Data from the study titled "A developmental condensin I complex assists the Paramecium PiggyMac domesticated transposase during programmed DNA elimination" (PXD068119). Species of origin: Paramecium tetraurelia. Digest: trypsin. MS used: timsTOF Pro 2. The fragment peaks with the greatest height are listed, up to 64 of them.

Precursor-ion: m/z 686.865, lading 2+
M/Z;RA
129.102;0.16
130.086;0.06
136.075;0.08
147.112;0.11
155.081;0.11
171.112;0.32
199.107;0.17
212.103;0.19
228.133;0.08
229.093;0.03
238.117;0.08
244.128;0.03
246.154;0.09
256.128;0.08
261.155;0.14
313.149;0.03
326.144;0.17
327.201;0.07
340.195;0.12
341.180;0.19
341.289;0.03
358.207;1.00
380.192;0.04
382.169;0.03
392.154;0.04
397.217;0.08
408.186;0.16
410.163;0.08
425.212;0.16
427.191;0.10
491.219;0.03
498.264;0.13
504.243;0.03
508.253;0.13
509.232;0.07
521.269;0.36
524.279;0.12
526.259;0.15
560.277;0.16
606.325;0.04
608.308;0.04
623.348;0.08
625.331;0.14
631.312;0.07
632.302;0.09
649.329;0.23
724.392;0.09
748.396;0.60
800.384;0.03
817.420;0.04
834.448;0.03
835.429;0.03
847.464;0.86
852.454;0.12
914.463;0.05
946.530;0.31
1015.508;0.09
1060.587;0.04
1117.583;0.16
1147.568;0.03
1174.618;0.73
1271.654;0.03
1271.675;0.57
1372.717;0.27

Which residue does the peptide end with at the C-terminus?
Lysine [K].

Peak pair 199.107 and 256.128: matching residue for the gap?
The spacing of 57.021 matches glycine (G), whose residue mass is 57.021.

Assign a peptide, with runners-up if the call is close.
TPGGNVVVQYPNK
Certainty: very strong, 99%

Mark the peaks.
[(129.102, "y1-H2O"), (130.086, "y1-NH3"), (136.075, "imm. Y"), (147.112, "y1"), (155.081, "int(PG)"), (171.112, "a2"), (199.107, "b2"), (212.103, "int(PN)"), (228.133, "a3"), (229.093, "int(GGN)"), (238.117, "b3-H2O"), (244.128, "y2-NH3"), (256.128, "b3"), (261.155, "y2"), (313.149, "b4"), (326.144, "int(PGGN)"), (327.201, "int(VVQ)"), (340.195, "y3-H2O"), (341.180, "y3-NH3"), (358.207, "y3"), (410.163, "b5-NH3"), (425.212, "int(PGGNV)"), (427.191, "b5"), (498.264, "a6"), (504.243, "y4-NH3"), (508.253, "b6-H2O"), (509.232, "b6-NH3"), (521.269, "y4"), (524.279, "int(PGGNVV)"), (526.259, "b6"), (608.308, "b7-NH3"), (625.331, "b7"), (632.302, "y5-NH3"), (649.329, "y5"), (724.392, "b8"), (748.396, "y6"), (834.448, "b9-H2O"), (835.429, "b9-NH3"), (847.464, "y7"), (852.454, "b9"), (946.530, "y8"), (1015.508, "b10"), (1060.587, "y9"), (1117.583, "y10"), (1174.618, "y11"), (1271.675, "y12"), (1372.717, "precursor")]